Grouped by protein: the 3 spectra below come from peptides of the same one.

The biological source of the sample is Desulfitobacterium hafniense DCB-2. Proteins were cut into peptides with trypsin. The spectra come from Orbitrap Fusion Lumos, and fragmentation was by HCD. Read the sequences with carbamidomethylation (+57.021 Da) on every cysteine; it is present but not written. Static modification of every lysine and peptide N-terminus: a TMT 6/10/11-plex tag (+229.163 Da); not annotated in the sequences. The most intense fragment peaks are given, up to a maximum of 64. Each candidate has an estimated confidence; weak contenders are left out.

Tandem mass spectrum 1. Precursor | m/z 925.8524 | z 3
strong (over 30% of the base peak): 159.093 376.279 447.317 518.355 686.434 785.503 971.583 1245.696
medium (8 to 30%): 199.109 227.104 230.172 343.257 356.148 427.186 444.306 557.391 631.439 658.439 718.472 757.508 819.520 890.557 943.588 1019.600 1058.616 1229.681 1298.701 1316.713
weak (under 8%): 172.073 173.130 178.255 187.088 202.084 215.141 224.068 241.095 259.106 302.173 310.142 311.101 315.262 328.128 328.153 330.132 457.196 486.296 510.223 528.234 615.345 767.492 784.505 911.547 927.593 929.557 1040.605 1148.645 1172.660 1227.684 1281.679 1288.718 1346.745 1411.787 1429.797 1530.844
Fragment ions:
- 376.279: y1
- 447.317: y2
- 518.355: y3
- 631.439: y4
- 718.472: y5
- 819.520: y6
- 890.557: y7
- 1019.600: y8
- 1148.645: y9
- 1245.696: y10
- 1346.745: y11
- 343.257: b1
- 444.306: b2
- 557.391: b3
- 686.434: b4
- 785.503: b5
- 971.583: b6
- 1058.616: b7
- 1172.660: b8
- 1229.681: b9
- 1316.713: b10
- 1429.797: b11
- 1530.844: b12
- 1227.684: y10-H2O
- 767.492: b5-H2O
- 1040.605: b7-H2O
- 1298.701: b10-H2O
- 1411.787: b11-H2O
- 315.262: a1
- 658.439: a4
- 757.508: a5
- 943.588: a6
- 1288.718: a10
- 172.073: internal NG
- 199.109: internal TP
- 202.084: internal SN
- 215.141: internal TL
- 227.104: internal PE
- 241.095: internal SNG-H2O
- 259.106: internal SNG
- 302.173: internal SIT
- 310.142: internal TPE-H2O
- 328.153: internal TPE
- 330.132: internal EEA
- 356.148: internal PEE
- 427.186: internal PEEA
- 457.196: internal TPEE
- 528.234: internal PEEAT
- 159.093: Imm-W
- 230.172: tag ion
Call: LTLEVWSNGSITPEEATSLAAK (secure)

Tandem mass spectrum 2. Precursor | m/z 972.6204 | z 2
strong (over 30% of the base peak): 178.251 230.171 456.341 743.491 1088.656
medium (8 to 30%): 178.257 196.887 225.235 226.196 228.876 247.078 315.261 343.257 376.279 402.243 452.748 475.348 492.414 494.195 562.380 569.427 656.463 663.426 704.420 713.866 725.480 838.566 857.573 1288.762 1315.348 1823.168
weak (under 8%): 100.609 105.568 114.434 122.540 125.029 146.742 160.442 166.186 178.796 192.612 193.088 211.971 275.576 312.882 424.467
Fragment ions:
- 376.279: y1
- 475.348: y2
- 562.380: y3
- 663.426: y4
- 1088.656: y9
- 343.257: b1
- 456.341: b2
- 569.427: b3
- 656.463: b4
- 743.491: b5
- 725.480: b5-H2O
- 838.566: b6-H2O
- 315.261: a1
- 230.171: tag ion
Call: ILLSSLPGTAVTSVK (secure)

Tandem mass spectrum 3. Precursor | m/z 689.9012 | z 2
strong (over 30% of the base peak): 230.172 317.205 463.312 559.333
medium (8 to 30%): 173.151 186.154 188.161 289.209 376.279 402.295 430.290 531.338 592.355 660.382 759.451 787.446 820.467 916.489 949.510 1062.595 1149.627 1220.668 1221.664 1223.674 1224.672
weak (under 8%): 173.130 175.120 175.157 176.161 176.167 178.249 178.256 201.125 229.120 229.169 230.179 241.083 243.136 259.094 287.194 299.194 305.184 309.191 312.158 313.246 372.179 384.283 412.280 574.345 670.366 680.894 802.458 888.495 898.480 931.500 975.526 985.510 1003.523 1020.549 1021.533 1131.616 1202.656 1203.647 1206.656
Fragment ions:
- 376.279: y1
- 463.312: y2
- 592.355: y3
- 820.467: y5
- 949.510: y6
- 1062.595: y7
- 317.205: b1
- 430.290: b2
- 559.333: b3
- 787.446: b5
- 916.489: b6
- 1003.523: b7
- 574.345: y3-H2O
- 802.458: y5-H2O
- 931.500: y6-H2O
- 412.280: b2-H2O
- 670.366: b4-H2O
- 898.480: b6-H2O
- 985.510: b7-H2O
- 289.209: a1
- 402.295: a2
- 531.338: a3
- 759.451: a5
- 888.495: a6
- 975.526: a7
- 680.894: parent-H2O^2+
- 201.125: internal EV-CO
- 229.120: internal EV
- 241.083: internal EE-H2O
- 243.136: internal LE
- 259.094: internal EE
- 372.179: internal LEE
- 230.172: tag ion
Call: SLEEVESK (secure)

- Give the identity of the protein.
  DNA-directed RNA polymerase subunit alpha (rpoA, B8G1Z4).

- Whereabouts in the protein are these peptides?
  ILLSSLPGTAVTSVK (43-57), LTLEVWSNGSITPEEATSLAAK (194-215), SLEEVESK (295-302).

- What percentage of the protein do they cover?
  That is 45 of 315 residues, so 14%.